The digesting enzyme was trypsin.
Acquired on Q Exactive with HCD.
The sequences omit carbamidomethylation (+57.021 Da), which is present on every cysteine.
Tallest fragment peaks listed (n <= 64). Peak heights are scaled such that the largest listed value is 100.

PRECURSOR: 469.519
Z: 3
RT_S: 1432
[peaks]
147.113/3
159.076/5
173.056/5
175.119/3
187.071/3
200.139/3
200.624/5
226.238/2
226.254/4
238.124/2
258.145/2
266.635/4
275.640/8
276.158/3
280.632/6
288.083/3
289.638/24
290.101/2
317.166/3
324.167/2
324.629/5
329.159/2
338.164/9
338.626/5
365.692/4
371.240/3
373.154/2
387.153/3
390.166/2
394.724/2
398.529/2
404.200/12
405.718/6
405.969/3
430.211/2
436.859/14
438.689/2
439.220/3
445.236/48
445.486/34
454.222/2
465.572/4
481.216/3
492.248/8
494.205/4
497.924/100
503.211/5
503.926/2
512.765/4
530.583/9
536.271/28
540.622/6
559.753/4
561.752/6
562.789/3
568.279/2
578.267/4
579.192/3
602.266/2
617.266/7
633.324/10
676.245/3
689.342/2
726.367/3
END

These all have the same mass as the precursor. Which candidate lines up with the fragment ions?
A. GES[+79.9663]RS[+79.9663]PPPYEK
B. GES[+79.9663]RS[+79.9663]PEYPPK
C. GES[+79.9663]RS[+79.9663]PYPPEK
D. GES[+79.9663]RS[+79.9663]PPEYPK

It's A: GES[+79.9663]RS[+79.9663]PPPYEK. For the b and y ions, the match counts are 8 for A, 5 for B, 6 for C and 6 for D.

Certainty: high, 99%
Annotation:
147.113,y1
276.158,y2
439.220,y3
536.271,y4
633.324,y5
317.166,y5²⁺
365.692,y6²⁺
187.071,b2
258.145,y2-H2O
561.752,y9-H3PO4²⁺
579.192,b5-H3PO4
290.101,b5-H3PO4²⁺
676.245,b6-H3PO4
338.626,b6-H3PO4²⁺
387.153,b7-H3PO4²⁺
159.076,a2
436.859,parent-H3PO4³⁺
390.166,int. PYE